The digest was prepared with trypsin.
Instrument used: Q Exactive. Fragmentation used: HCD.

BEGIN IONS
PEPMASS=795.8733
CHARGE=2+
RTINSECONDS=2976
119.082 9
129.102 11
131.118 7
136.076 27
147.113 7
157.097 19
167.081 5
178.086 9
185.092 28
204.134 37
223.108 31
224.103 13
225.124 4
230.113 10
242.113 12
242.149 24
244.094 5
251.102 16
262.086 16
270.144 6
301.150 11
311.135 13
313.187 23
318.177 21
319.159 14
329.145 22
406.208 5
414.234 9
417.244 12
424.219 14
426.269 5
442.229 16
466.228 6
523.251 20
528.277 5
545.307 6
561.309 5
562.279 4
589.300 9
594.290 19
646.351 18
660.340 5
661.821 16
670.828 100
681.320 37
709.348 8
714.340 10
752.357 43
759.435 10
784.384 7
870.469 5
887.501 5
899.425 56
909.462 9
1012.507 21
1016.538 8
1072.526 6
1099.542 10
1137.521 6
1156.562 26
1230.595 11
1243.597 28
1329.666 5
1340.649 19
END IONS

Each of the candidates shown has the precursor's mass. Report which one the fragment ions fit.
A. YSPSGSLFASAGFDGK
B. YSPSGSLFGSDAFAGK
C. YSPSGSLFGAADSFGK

YSPSGSLFASAGFDGK, labeled A. Matched b and y ions by option: 17 for A, 12 for B and 12 for C.

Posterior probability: 0.99
Fragment assignments:
y1 147.113
y2 204.134
y3 319.159
y4 466.228
y5 523.251
y6 594.290
y7 681.320
y8 752.357
y9 899.425
y10 1012.507
y11 1099.542
y12 1156.562
y13 1243.597
y14 1340.649
y14++ 670.828
y15++ 714.340
b2 251.102
y1-H2O 129.102
y3-H2O 301.150
y14-H2O++ 661.821
a2 223.108
int SP-CO 157.097
int SP-H2O 167.081
int SP 185.092
int PSG-H2O 224.103
int ASA 230.113
int PSG 242.113
int SPSG 329.145
int PSGSL 442.229
int PSGSLF 589.300
Imm-Y 136.076